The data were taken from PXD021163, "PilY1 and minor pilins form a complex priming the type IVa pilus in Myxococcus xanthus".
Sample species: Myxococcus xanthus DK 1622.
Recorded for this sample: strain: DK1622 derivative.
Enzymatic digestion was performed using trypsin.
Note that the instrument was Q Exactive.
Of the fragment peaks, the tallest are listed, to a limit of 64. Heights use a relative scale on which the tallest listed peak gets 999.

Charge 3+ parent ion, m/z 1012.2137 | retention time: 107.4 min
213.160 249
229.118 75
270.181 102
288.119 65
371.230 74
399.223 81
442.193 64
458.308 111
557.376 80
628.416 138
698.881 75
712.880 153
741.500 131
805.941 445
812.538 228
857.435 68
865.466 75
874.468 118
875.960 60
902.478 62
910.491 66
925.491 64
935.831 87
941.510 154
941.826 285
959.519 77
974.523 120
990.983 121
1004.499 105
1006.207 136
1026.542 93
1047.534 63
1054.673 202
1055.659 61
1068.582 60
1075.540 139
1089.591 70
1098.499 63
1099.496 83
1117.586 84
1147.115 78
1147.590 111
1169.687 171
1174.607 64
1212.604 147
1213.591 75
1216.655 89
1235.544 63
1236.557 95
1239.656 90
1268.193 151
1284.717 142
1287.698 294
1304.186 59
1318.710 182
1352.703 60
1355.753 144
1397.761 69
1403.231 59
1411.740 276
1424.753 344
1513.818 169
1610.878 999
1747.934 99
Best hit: IVGETGGKDFIVAHPSAADDLEALAVAIVR
Probability correct: 99%
Other possibilities: none close
Theoretical neutral mass: 3033.6135 Da; Precursor mass error: +1.9 ppm; Cleavages seen: 24 of 29
Marked peaks:
b2	213.160
DL internal	229.118
b3	270.181
GET internal	288.119
a4	371.230
b4	399.223
PSAAD internal	442.193
y4	458.308
y5	557.376
y6	628.416
b14^2+	712.880
y7	741.500
y16^2+	805.941
y8	812.538
b9	857.435
y17-H2O^2+	865.466
y17^2+	874.468
b18^2+	875.960
y19^2+	959.519
y29^3+	974.523
b20^2+	990.983
b10	1004.499
precursor-H2O^3+	1006.207
b21^2+	1047.534
y10	1054.673
y21^2+	1089.591
b11	1117.586
y22^2+	1147.115
y11	1169.687
b12	1216.655
y24^2+	1239.656
y25^2+	1268.193
y12	1284.717
b13	1287.698
y26^2+	1318.710
y13	1355.753
y28-NH3^2+	1403.231
y28^2+	1411.740
b14	1424.753
y15	1513.818
y16	1610.878
y17	1747.934